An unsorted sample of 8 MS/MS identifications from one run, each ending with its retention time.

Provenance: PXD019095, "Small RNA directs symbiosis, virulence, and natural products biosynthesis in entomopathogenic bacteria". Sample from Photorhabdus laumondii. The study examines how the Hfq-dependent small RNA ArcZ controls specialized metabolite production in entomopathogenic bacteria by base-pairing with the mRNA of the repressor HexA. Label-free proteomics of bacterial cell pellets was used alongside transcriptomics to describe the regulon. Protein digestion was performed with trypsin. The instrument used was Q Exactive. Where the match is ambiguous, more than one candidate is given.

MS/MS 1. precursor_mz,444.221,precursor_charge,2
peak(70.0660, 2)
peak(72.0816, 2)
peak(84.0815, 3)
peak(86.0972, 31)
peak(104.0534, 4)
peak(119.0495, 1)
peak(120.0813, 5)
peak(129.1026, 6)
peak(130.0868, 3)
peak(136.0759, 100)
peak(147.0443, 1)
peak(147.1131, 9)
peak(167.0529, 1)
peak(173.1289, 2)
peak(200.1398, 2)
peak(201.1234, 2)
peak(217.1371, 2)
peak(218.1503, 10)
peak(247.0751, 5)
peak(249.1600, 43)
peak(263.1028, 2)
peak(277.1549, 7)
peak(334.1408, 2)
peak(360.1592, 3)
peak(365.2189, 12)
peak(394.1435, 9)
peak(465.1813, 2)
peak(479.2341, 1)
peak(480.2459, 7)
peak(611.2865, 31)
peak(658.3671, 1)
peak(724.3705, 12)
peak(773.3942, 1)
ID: YLMDFAK - 99%
What each peak is:
m/z 136.0759: imm. Y
m/z 249.1600: a2
m/z 611.2865: y5
m/z 86.0972: imm. L/I
m/z 724.3705: y6
m/z 365.2189: y3
m/z 218.1503: y2
m/z 394.1435: int(MDF)
m/z 147.1131: y1
m/z 480.2459: y4
m/z 277.1549: b2
m/z 129.1026: y1-H2O
m/z 120.0813: imm. F
m/z 247.0751: int(MD)
m/z 104.0534: imm. M
m/z 84.0815: imm. K-NH3
m/z 360.1592: int(LMD)
m/z 130.0868: y1-NH3
m/z 200.1398: y2-H2O
m/z 465.1813: int(MDFA)
m/z 201.1234: y2-NH3
m/z 334.1408: int(DFA)
m/z 263.1028: int(DF)
RT: 38.2 min

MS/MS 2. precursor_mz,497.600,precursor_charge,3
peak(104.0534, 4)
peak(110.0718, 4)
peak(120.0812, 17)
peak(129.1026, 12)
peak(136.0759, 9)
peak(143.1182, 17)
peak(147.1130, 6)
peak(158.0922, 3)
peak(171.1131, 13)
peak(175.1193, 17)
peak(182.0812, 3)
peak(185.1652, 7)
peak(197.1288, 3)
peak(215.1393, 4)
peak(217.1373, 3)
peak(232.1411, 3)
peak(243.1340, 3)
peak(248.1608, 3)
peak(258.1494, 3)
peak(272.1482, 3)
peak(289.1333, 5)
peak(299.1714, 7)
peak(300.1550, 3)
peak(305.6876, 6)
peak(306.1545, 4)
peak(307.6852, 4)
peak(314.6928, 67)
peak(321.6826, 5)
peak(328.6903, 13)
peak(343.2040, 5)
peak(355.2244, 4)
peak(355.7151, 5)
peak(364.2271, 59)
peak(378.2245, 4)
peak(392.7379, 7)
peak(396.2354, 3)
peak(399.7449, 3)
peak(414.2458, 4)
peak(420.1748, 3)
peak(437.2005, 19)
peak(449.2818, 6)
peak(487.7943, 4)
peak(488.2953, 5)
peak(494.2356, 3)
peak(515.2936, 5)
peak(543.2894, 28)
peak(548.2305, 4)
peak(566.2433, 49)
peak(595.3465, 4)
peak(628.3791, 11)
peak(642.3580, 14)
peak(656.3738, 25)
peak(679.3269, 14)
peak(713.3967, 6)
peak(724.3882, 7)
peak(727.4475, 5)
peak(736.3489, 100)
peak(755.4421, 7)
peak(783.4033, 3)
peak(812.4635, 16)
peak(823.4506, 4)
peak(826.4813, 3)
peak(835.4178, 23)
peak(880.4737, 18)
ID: RKEEIVGIEMMR - 99%
What each peak is:
m/z 736.3489: y6
m/z 566.2433: y4
m/z 543.2894: b4
m/z 656.3738: b5
m/z 835.4178: y7
m/z 437.2005: y3
m/z 175.1193: y1
m/z 143.1182: int(GI-CO)
m/z 812.4635: b7
m/z 679.3269: y5
m/z 171.1131: int(GI)
m/z 328.6903: b5++
m/z 628.3791: a5
m/z 755.4421: b6
m/z 289.1333: y2-NH3
m/z 727.4475: a6
m/z 515.2936: a4
m/z 215.1393: int(EI-CO)
m/z 548.2305: y4-H2O
m/z 104.0534: imm. M
m/z 414.2458: b3
m/z 378.2245: b6++
m/z 243.1340: int(EI)
m/z 272.1482: b4++
m/z 300.1550: int(GIE)
m/z 420.1748: y3-NH3
m/z 158.0922: y1-NH3
m/z 396.2354: b3-H2O
m/z 258.1494: int(KE)
RT: 30.1 min

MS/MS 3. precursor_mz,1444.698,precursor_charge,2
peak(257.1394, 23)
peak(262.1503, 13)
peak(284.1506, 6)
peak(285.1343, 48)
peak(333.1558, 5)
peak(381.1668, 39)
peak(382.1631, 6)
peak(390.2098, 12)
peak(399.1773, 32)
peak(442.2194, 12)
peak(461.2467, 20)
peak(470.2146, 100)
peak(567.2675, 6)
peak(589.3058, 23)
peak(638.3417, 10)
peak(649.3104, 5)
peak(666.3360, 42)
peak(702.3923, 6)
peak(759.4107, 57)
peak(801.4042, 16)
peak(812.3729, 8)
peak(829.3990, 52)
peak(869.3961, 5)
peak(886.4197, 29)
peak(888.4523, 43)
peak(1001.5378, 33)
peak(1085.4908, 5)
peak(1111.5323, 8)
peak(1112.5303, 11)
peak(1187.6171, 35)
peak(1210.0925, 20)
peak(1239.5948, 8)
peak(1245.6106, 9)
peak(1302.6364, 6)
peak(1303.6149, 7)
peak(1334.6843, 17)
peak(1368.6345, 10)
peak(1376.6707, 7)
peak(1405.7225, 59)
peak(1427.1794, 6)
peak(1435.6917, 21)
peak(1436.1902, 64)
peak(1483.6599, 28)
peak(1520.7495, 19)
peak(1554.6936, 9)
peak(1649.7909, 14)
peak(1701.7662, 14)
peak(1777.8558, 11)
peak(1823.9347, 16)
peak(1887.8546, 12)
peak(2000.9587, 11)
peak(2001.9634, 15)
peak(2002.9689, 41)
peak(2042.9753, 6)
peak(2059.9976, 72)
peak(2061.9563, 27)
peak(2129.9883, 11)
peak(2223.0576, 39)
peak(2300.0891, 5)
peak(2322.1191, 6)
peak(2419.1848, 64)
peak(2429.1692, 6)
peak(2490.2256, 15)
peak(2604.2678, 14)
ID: HFNAPVYGPQQEDAFWIEGLQAQSR - 99%
What each peak is:
m/z 470.2146: b4
m/z 2059.9976: y18
m/z 2419.1848: y21
m/z 1436.1902: parent-NH3++
m/z 1405.7225: y12
m/z 759.4107: y7
m/z 829.3990: b7
m/z 285.1343: b2
m/z 888.4523: y8
m/z 666.3360: b6
m/z 2002.9689: y17
m/z 381.1668: b3-H2O
m/z 2223.0576: y19
m/z 1187.6171: y10
m/z 1001.5378: y9
m/z 399.1773: b3
m/z 886.4197: b8
m/z 1483.6599: b13
m/z 589.3058: y5
m/z 257.1394: a2
m/z 1435.6917: parent-H2O++
m/z 461.2467: y4
m/z 1210.0925: y21++
m/z 1520.7495: y13
m/z 1334.6843: y11
m/z 801.4042: a7
m/z 2490.2256: y22
m/z 2604.2678: y23
m/z 1701.7662: b15
m/z 1649.7909: y14
m/z 262.1503: y2
m/z 442.2194: a4
m/z 390.2098: y3
m/z 1887.8546: b16
m/z 2129.9883: b18
m/z 1112.5303: b10 isotope
m/z 1777.8558: y15
m/z 1368.6345: b12
m/z 638.3417: a6
m/z 1554.6936: b14
m/z 1245.6106: y22++
m/z 1239.5948: b11
m/z 1111.5323: b10
m/z 812.3729: b7-NH3
m/z 382.1631: b3-H2O isotope
m/z 1302.6364: y23++
m/z 2322.1191: y20
m/z 2042.9753: y18-NH3
m/z 567.2675: b5
m/z 702.3923: y6
m/z 2300.0891: b20
m/z 1085.4908: b19-NH3++
m/z 869.3961: b8-NH3
m/z 333.1558: int(FNA)
m/z 649.3104: b6-NH3
RT: 59.5 min

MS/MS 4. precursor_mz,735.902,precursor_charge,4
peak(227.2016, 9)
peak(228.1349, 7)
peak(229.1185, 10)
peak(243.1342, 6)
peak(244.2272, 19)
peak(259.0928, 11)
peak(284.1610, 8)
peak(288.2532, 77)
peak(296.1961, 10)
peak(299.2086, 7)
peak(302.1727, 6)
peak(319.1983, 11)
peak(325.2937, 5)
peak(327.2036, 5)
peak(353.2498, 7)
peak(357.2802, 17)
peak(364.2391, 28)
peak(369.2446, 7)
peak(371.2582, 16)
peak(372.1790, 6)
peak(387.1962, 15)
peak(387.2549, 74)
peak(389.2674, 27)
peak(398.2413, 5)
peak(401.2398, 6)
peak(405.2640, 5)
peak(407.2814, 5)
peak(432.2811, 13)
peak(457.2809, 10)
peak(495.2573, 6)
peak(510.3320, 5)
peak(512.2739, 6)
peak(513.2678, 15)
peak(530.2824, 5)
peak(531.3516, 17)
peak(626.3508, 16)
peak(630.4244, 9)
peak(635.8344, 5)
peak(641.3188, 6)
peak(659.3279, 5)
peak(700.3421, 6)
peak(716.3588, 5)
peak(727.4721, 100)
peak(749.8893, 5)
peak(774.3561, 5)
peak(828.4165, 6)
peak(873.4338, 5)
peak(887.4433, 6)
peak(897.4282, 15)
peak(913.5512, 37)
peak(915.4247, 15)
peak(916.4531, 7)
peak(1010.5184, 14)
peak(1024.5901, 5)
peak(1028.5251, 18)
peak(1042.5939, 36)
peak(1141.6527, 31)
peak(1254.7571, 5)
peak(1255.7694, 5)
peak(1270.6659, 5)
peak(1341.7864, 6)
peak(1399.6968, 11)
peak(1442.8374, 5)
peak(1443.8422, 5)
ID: LGGVADISDSLLEEVTSLVEWPVVLTAK - 99%
What each peak is:
m/z 727.4721: y7
m/z 913.5512: y8
m/z 1042.5939: y9
m/z 364.2391: y7++
m/z 1028.5251: b11
m/z 531.3516: y5
m/z 626.3508: b7
m/z 897.4282: b10-H2O
m/z 513.2678: b6
m/z 1010.5184: b11-H2O
m/z 432.2811: y4
m/z 319.1983: y3
m/z 1399.6968: b14
m/z 259.0928: int(EE)
m/z 457.2809: y8++
m/z 296.1961: int(PVV)
m/z 229.1185: int(DI)
m/z 630.4244: y6
m/z 228.1349: b3
m/z 299.2086: a4
m/z 372.1790: int(LEE)
m/z 243.1342: int(LE)
m/z 828.4165: b9
m/z 495.2573: b6-H2O
m/z 401.2398: int(VTSL)
m/z 302.1727: y3-NH3
m/z 1341.7864: y12
m/z 1443.8422: y13 isotope
m/z 1270.6659: b13
m/z 398.2413: b5
m/z 1442.8374: y13
m/z 1255.7694: y11 isotope
m/z 1024.5901: y9-H2O
m/z 510.3320: int(PVVLT)
m/z 1254.7571: y11
m/z 327.2036: b4
RT: 89.9 min

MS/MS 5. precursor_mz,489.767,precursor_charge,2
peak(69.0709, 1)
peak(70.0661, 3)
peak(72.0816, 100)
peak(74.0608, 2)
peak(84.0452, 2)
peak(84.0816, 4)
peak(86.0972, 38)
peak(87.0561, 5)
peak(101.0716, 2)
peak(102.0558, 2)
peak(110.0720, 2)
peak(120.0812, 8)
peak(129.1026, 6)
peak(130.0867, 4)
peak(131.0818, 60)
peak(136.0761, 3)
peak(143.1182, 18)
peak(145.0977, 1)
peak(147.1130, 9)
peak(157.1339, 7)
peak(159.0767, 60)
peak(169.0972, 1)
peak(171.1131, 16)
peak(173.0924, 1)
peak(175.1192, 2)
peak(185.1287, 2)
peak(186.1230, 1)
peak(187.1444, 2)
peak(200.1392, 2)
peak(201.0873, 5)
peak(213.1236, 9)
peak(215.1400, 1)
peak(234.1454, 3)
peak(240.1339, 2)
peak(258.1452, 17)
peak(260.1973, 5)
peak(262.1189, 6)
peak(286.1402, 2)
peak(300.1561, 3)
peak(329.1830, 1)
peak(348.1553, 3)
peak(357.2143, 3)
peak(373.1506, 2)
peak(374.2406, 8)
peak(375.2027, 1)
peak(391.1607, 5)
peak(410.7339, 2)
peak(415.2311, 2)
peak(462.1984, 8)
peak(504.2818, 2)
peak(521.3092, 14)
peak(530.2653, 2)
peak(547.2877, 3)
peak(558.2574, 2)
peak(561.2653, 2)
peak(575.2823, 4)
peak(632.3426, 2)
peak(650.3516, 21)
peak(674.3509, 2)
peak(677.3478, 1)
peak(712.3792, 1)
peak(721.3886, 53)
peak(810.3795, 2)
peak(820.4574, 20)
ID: SAVAEFNIK - 99%
What each peak is:
m/z 72.0816: imm. V
m/z 159.0767: b2
m/z 131.0818: a2
m/z 721.3886: y6
m/z 86.0972: imm. L/I
m/z 650.3516: y5
m/z 820.4574: y7
m/z 143.1182: int(AV-CO)
m/z 258.1452: b3
m/z 171.1131: int(AV)
m/z 521.3092: y4
m/z 147.1130: y1
m/z 462.1984: int(AEFN)
m/z 374.2406: y3
m/z 120.0812: imm. F
m/z 262.1189: int(FN)
m/z 129.1026: y1-H2O
m/z 87.0561: imm. N
m/z 260.1973: y2
m/z 201.0873: int(AE)
m/z 391.1607: int(EFN)
m/z 84.0816: imm. K-NH3
m/z 130.0867: y1-NH3
m/z 357.2143: y3-NH3
m/z 348.1553: int(AEF)
m/z 300.1561: int(VAE)
m/z 632.3426: y5-H2O
m/z 373.1506: int(EFN-H2O)
m/z 410.7339: y7++
m/z 102.0558: imm. E
m/z 240.1339: b3-H2O
m/z 84.0452: imm. E-H2O
m/z 504.2818: y4-NH3
m/z 329.1830: b4
m/z 375.2027: int(FNI)
m/z 173.0924: int(AE-CO)
RT: 31.0 min

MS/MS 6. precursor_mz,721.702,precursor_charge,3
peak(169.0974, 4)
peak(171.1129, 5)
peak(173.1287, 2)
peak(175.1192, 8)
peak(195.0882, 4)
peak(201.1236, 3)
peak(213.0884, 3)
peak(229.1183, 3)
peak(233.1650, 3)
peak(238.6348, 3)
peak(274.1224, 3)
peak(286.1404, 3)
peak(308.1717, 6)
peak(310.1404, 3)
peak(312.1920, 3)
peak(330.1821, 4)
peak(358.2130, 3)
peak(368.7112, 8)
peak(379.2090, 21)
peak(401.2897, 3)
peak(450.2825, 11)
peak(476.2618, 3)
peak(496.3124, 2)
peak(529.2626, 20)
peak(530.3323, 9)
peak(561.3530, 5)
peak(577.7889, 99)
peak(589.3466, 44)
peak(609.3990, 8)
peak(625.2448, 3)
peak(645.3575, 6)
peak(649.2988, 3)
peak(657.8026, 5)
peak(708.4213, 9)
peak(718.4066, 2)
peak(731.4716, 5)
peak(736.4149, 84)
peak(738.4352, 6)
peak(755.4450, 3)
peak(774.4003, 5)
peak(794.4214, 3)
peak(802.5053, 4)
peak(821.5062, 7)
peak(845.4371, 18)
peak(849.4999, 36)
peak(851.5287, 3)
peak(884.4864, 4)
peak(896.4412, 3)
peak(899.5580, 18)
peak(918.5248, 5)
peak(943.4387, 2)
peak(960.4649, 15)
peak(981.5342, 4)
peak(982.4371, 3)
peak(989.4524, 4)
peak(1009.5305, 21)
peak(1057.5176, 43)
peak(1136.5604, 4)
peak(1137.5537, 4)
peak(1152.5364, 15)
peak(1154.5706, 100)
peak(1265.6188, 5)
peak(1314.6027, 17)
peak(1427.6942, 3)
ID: HGIAPIFIC(+57.02)PPDAEDELLR - 99%
What each peak is:
m/z 1154.5706: y10
m/z 577.7889: y10++
m/z 736.4149: b7
m/z 589.3466: b6
m/z 1057.5176: y9
m/z 849.4999: b8
m/z 379.2090: b4
m/z 1009.5305: b9
m/z 529.2626: y9++
m/z 845.4371: y7
m/z 1314.6027: y11
m/z 960.4649: y8
m/z 530.3323: y4
m/z 708.4213: a7
m/z 175.1192: y1
m/z 368.7112: b7++
m/z 821.5062: a8
m/z 645.3575: y5
m/z 308.1717: b3
m/z 774.4003: y6
m/z 657.8026: y11++
m/z 171.1129: int(GI)
m/z 561.3530: a6
m/z 1137.5537: y10-NH3
m/z 1136.5604: y10-H2O
m/z 981.5342: a9
m/z 195.0882: b2
m/z 169.0974: int(AP)
m/z 310.1404: int(PPD)
m/z 401.2897: y3
m/z 213.0884: int(PD)
m/z 238.6348: b5++
m/z 476.2618: b5
m/z 358.2130: int(PIF)
m/z 274.1224: int(IC(+57.02))
m/z 1427.6942: y12
m/z 625.2448: int(PPDAED)
m/z 718.4066: b7-H2O
m/z 943.4387: y8-NH3
RT: 63.0 min

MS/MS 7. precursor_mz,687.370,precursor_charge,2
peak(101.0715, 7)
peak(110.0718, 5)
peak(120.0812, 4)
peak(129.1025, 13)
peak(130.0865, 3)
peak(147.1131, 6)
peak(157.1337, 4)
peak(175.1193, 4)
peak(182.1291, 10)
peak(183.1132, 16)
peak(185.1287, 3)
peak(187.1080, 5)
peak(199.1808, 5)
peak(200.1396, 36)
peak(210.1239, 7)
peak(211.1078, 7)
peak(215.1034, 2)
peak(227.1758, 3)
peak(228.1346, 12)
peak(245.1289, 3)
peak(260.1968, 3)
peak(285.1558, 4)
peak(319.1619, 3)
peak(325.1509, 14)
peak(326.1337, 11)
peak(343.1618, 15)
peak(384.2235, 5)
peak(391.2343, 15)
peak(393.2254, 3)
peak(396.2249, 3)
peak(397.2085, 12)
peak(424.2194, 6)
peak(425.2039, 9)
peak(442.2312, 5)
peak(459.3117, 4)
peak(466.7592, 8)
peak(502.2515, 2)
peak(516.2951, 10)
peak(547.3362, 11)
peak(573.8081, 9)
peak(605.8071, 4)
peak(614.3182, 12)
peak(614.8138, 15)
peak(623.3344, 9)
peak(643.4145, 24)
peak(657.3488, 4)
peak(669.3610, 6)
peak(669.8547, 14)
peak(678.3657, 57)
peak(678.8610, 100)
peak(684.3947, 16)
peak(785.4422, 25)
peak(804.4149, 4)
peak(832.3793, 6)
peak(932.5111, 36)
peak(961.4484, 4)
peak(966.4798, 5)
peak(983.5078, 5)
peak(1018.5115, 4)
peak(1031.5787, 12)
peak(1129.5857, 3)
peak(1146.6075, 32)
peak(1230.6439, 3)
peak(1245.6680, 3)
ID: QVDVFTHRPFK - 99%
What each peak is:
m/z 678.8610: parent-NH3++
m/z 678.3657: parent-H2O++
m/z 932.5111: y7
m/z 200.1396: a2
m/z 1146.6075: y9
m/z 785.4422: y6
m/z 684.3947: y5
m/z 343.1618: b3
m/z 614.8138: b10++ isotope
m/z 391.2343: y3
m/z 325.1509: b3-H2O
m/z 129.1025: y1-H2O
m/z 1031.5787: y8
m/z 614.3182: b10++
m/z 228.1346: b2
m/z 326.1337: b3-NH3
m/z 547.3362: y4
m/z 516.2951: y8++
m/z 573.8081: y9++
m/z 425.2039: b4-NH3
m/z 466.7592: y7++
m/z 101.0715: a1
m/z 210.1239: b2-H2O
m/z 211.1078: b2-NH3
m/z 147.1131: y1
m/z 424.2194: b4-H2O
m/z 966.4798: b8-NH3
m/z 384.2235: y6-H2O++
m/z 442.2312: b4
m/z 110.0718: imm. H
m/z 983.5078: b8
m/z 187.1080: int(VD-CO)
m/z 120.0812: imm. F
m/z 605.8071: b10-NH3++
m/z 1129.5857: y9-NH3
m/z 393.2254: y6++
m/z 245.1289: int(PF)
m/z 130.0865: y1-NH3
m/z 1245.6680: y10
m/z 215.1034: int(VD)
RT: 25.9 min

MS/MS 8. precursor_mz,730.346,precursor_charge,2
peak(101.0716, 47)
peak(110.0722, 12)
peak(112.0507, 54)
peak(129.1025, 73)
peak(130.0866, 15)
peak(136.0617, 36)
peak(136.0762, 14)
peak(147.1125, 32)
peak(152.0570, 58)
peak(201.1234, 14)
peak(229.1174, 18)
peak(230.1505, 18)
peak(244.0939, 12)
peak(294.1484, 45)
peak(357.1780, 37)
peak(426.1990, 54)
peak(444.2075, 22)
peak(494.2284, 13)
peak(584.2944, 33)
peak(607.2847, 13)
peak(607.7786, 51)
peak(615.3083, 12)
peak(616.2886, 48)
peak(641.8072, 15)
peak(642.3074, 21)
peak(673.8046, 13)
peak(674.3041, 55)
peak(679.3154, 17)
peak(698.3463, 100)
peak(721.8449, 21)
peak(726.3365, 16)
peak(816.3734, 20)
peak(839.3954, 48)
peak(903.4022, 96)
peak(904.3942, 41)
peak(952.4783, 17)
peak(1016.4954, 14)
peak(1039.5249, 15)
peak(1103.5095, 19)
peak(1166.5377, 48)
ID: IDQSISHANAEM(+15.99)K - 99%
What each peak is:
m/z 698.3463: parent-CH4SO++
m/z 903.4022: y8
m/z 129.1025: y1-H2O
m/z 426.1990: b4-H2O
m/z 607.7786: y11-NH3++
m/z 839.3954: y8-CH4SO
m/z 1166.5377: b11
m/z 616.2886: y11++
m/z 101.0716: imm. Q
m/z 294.1484: y2
m/z 904.3942: y8 isotope
m/z 357.1780: b3
m/z 584.2944: y11-CH4SO++
m/z 147.1125: y1
m/z 444.2075: b4
m/z 642.3074: y12-CH4SO++ isotope
m/z 721.8449: parent-NH3++
m/z 816.3734: y7
m/z 1103.5095: y10
m/z 230.1505: y2-CH4SO
m/z 229.1174: b2
m/z 952.4783: y9-CH4SO
m/z 679.3154: y6
m/z 641.8072: y12-CH4SO++
m/z 1039.5249: y10-CH4SO
m/z 130.0866: y1-NH3
m/z 1016.4954: y9
m/z 201.1234: a2
m/z 607.2847: y11-H2O++
m/z 494.2284: y4
m/z 673.8046: y12++
m/z 615.3083: y6-CH4SO
m/z 244.0939: int(DQ)
m/z 110.0722: imm. H
RT: 12.6 min